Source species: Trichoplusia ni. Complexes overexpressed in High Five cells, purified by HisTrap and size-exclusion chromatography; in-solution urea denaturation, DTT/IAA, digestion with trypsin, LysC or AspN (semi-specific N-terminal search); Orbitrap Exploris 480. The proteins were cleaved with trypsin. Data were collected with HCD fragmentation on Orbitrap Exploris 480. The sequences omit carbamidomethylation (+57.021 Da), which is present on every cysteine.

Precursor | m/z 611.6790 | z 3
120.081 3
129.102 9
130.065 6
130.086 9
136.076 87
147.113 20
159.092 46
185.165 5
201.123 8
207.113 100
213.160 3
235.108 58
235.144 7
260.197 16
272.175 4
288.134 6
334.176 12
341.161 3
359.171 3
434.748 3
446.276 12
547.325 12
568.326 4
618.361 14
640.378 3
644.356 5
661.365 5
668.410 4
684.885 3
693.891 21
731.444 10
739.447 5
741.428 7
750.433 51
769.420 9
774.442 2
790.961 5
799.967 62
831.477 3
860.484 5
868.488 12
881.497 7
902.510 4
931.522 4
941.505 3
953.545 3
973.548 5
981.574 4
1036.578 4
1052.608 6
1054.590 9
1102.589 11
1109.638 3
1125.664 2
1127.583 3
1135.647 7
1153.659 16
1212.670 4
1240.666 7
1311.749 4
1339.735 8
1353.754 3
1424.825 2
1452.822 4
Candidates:
  AYVLVREAAELATWIK, 99%
PTMs: none | Intensity explained: 79% | Backbone bonds with an ion: 14 of 15 | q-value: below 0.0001 | Protein match: Spectrin alpha chain isoform X1 (LOC113494614, A0A7E5VKL6) | Measured neutral mass: 1832.015 Da | Stretches of unproven order: R6-E7
Ions assigned: 147.11 y1; 260.20 y2; 446.28 y3; 547.33 y4; 618.36 y5; 731.44 y6; 860.48 y7; 931.52 y8; 644.36 y11²⁺; 693.89 y12²⁺; 750.43 y13²⁺; 799.97 y14²⁺; 881.50 y15²⁺; 235.11 b2; 334.18 b3; 831.48 b7; 902.51 b8; 973.55 b9; 1102.59 b10; 129.10 y1-H2O; 130.09 y1-NH3; 684.89 y12-H2O²⁺; 741.43 y13-H2O²⁺; 790.96 y14-H2O²⁺; 207.11 a2; 185.17 internal VL-CO; 213.16 internal VL; 288.13 internal TW; 341.16 internal ATW-H2O; 359.17 internal ATW; 136.08 Imm-Y; 159.09 Imm-W